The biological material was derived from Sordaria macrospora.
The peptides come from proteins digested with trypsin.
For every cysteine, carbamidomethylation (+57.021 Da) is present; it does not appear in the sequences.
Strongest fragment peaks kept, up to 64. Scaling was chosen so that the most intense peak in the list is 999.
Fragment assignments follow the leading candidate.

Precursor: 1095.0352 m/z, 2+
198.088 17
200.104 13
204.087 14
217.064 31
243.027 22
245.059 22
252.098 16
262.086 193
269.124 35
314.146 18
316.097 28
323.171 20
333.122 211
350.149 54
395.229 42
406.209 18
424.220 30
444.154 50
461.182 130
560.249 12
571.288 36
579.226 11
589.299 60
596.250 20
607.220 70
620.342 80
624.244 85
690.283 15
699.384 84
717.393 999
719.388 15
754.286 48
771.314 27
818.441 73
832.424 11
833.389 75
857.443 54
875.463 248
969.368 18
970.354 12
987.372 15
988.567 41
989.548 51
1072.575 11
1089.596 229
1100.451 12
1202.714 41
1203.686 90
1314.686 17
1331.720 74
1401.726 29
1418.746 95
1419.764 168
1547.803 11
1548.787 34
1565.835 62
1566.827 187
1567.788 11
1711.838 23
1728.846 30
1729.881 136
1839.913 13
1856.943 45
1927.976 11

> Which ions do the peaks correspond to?
395.229 [y3+] | 620.342 [y5+] | 717.393 [y6+] | 818.441 [y7+] | 875.463 [y8+] | 1089.596 [y10+] | 1331.720 [y12+] | 1418.746 [y13+] | 1565.835 [y14+] | 1856.943 [y16+] | 1927.976 [y17+] | 262.086 [b2+] | 333.122 [b3+] | 461.182 [b4+] | 624.244 [b5+] | 771.314 [b6+] | 699.384 [y6-H2O+] | 857.443 [y8-H2O+] | 1072.575 [y10-NH3+] | 1314.686 [y12-NH3+] | 1401.726 [y13-NH3+] | 1547.803 [y14-H2O+] | 1548.787 [y14-NH3+] | 1839.913 [y16-NH3+] | 198.088 [b2-CH4SO+] | 245.059 [b2-NH3+] | 269.124 [b3-CH4SO+] | 316.097 [b3-NH3+] | 444.154 [b4-NH3+] | 560.249 [b5-CH4SO+] | 607.220 [b5-NH3+] | 754.286 [b6-NH3+] | 969.368 [b8-H2O+] | 970.354 [b8-NH3+] | 596.250 [a5+] | 200.104 [int(AQ)] | 314.146 [int(NAQ)] | 323.171 [int(PPQ)] | 424.220 [int(TPPQ)] | 571.288 [int(PPQTF)]

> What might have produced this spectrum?
M(ox)NAQYFSEITLGTPPQTFK, probability 98%

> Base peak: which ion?
That's y6+ at m/z 717.393, in other words the last 6 residues (PPQTFK), charge 1+.

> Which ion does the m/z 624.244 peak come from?
At m/z 624.244 the ion is b5+, which denotes the first 5 residues (MNAQY), charge 1+.

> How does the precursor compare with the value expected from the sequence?
m/z calculated: 1095.0328. Resulting error: +2.2 ppm.